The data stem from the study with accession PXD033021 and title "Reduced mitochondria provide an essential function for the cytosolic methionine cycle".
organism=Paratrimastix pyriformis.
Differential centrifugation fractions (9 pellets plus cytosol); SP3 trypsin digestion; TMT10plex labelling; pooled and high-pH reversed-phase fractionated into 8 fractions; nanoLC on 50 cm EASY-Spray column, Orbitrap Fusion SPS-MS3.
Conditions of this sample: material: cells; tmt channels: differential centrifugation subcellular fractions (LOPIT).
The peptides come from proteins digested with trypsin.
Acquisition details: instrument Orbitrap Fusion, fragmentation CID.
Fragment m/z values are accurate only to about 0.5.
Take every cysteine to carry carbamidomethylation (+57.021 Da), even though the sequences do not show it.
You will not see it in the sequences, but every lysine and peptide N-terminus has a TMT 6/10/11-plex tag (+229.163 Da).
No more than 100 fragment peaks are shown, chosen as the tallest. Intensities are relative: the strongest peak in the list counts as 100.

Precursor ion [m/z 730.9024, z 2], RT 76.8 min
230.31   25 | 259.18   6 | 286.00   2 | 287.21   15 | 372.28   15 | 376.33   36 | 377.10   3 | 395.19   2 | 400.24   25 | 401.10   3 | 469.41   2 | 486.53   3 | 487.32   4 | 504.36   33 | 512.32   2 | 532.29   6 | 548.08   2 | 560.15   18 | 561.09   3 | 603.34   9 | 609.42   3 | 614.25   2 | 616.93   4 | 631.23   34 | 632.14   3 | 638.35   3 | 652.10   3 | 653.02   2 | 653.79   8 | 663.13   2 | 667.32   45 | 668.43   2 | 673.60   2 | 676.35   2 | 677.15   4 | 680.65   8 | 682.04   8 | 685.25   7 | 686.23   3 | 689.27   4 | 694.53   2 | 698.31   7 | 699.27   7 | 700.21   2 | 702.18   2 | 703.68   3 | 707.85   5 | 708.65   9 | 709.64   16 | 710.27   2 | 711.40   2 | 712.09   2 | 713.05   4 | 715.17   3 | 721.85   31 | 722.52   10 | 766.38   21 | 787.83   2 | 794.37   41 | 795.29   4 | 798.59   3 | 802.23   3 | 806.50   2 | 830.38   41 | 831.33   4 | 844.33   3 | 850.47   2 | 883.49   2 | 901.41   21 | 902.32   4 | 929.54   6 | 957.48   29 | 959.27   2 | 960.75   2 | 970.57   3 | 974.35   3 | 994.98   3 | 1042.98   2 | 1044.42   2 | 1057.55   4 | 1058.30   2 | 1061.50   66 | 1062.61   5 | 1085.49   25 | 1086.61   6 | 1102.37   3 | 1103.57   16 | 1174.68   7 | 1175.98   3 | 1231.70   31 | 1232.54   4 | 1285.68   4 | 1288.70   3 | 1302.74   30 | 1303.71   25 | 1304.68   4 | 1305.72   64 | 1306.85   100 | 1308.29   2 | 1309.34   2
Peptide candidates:
#1 GICAYYQK	0.99
Modifications: only the fixed ones
Theoretical neutral mass: 1459.7899 Da
Intensity explained: 52%
Bonds covered: 7 of 7
Source protein: 40S ribosomal protein S16-1 (PAPYR_5594, A0ABQ8UHB8)
Position in protein: 89-96
Stretches of unproven order: none
Marked peaks: [(376.33, "y1+"), (504.36, "y2+"), (667.32, "y3+"), (830.38, "y4+"), (901.41, "y5+"), (1061.50, "y6+"), (1174.68, "y7+"), (287.21, "b1+"), (400.24, "b2+"), (560.15, "b3+"), (631.23, "b4+"), (794.37, "b5+"), (957.48, "b6+"), (1085.49, "b7+"), (487.32, "y2-NH3+"), (1044.42, "y6-NH3+"), (259.18, "a1+"), (372.28, "a2+"), (532.29, "a3+"), (603.34, "a4+"), (766.38, "a5+"), (721.85, "parent-H2O++"), (401.10, "b2+ iso1"), (561.09, "b3+ iso1"), (632.14, "b4+ iso1"), (668.43, "y3+ iso1"), (795.29, "b5+ iso1"), (831.33, "y4+ iso1"), (902.32, "y5+ iso1"), (1062.61, "y6+ iso1"), (1086.61, "b7+ iso1")]